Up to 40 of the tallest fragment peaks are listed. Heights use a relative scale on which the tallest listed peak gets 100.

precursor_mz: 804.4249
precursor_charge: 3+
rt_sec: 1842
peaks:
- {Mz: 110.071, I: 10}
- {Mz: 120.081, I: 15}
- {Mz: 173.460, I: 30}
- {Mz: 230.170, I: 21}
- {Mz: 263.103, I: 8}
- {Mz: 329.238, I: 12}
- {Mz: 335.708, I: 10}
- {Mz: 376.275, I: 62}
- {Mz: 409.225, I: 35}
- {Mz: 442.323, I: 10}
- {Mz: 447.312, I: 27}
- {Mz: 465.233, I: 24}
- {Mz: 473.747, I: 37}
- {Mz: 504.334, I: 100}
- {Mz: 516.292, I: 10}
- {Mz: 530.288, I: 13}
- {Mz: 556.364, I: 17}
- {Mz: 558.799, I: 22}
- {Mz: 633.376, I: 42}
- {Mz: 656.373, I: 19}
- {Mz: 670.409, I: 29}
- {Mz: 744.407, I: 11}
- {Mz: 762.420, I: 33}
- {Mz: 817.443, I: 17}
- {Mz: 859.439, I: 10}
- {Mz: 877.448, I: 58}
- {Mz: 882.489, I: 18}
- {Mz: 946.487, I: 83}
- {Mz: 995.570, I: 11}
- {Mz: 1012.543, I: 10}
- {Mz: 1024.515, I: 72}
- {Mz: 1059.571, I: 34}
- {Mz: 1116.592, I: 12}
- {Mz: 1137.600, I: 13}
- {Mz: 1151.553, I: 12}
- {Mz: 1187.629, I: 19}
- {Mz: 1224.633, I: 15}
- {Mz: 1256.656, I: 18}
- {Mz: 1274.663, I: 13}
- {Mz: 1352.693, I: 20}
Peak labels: y1 = 376.275, y2 = 447.312, y3 = 504.334, y4 = 633.376, y5 = 762.420, y6 = 877.448, y7 = 1024.515, y8 = 1137.600, y9 = 1224.633, y11 = 1352.693, b1 = 329.238, b2 = 442.323, b3 = 556.364, b4 = 670.409, b5 = 817.443, b6 = 946.487, b7 = 1059.571, b8 = 1116.592, b9 = 1187.629, b10 = 1274.663, y5-H2O = 744.407, y6-H2O = 859.439, b6-CH4SO = 882.489, b7-CH4SO = 995.570, b10-H2O = 1256.656, int. FD = 263.103, Imm-F = 120.081, whole tag = 230.170
Peptide candidates:
1. [+229.1629]-VLNNM[+15.9949]EIGASLFDEEGAK[+229.1629] (0.99)
Elemental formula: C99[13C]8H173N23[15N]2O35S; Calculated mass: 2410.2456 Da; Mass error: +3.0 ppm; Intensity explained: 78%; Backbone bonds with an ion: 17 of 17; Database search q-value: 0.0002; Taxon: Homo sapiens; Order not shown by the fragments: none

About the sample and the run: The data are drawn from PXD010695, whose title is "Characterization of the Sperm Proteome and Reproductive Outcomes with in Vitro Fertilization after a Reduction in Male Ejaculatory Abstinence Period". Organism: Homo sapiens. Protein digestion was performed with trypsin. Fragmentation: HCD; instrument: Orbitrap Fusion.